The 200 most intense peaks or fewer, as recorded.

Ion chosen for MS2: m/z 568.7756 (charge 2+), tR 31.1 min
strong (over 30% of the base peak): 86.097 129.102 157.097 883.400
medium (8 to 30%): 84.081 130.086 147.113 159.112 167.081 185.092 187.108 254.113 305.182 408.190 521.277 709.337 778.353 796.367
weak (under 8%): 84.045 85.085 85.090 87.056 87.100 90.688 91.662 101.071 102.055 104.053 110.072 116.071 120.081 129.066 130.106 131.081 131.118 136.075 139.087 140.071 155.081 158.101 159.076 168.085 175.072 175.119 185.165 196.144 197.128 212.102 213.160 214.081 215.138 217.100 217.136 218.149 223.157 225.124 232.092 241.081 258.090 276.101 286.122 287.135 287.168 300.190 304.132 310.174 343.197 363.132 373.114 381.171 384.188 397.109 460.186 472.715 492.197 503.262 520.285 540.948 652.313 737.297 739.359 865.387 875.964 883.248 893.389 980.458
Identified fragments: 129.102 (a2); 157.097 (b2); 86.097 (L/I immonium); 883.400 (y9); 796.367 (y8); 185.092 (int(PS)); 84.081 (K-NH3 immonium); 408.190 (y4); 167.081 (int(PS-H2O)); 147.113 (y1); 521.277 (y5); 709.337 (y7); 130.086 (y1-NH3); 305.182 (y3); 778.353 (y8-H2O); 980.458 (y10); 139.087 (b2-H2O); 218.149 (y2); 104.053 (M immonium); 217.100 (int(IC)); 276.101 (int(SGM)); 460.186 (int(PSSGM)); 865.387 (y9-H2O); 130.106 (a2 M+1); 232.092 (int(SSG)); 258.090 (int(SGM-H2O)); 652.313 (y6); 131.081 (int(SA-CO)); 363.132 (int(SSGM)); 159.076 (int(SA)); 197.128 (int(VP)); 304.132 (int(ICS)); 503.262 (y5-H2O); 158.101 (b2 M+1); 286.122 (int(ICS-H2O)); 168.085 (int(PS-H2O) M+1); 85.085 (K-NH3 immonium M+1); 175.072 (int(SS)); 87.100 (L/I immonium M+1); 214.081 (int(SSG-H2O)); 287.168 (y3-H2O)
Peptide candidates:
1. GVPSSGMICSAK (99%)
Molecular formula: C46H81N13O16S2; Calculated monoisotopic mass: 1135.5366 Da; Bonds covered: 10 of 11; Species: Priestia megaterium

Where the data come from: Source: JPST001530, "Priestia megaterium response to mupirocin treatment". Organism: Priestia megaterium NBRC 15308 = ATCC 14581. The sample: strain: NBRC 15308 (ATCC 14581). The protein sample was treated with trypsin for digestion. Which instrument? Q Exactive.